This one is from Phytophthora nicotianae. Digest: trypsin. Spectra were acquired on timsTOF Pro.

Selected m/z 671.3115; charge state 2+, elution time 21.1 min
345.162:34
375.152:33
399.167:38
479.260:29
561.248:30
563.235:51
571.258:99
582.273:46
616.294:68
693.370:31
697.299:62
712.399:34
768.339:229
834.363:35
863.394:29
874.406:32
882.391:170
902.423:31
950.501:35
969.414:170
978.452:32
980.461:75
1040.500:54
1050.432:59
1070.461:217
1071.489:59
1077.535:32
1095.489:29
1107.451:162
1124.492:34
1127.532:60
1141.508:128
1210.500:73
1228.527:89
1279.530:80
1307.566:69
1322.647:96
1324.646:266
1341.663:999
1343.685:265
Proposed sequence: LSATSNADEMFR
Conf.: 99%
Theoretical neutral mass: 1340.6031 Da | Matched intensity: 29% | Cleavages seen: 8 of 11 | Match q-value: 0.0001
Fragment ions: y10++ = 571.26, y4 = 582.27, y5 = 697.30, y6 = 768.34, y7 = 882.39, y8 = 969.41, y9 = 1070.46, y10 = 1141.51, y11 = 1228.53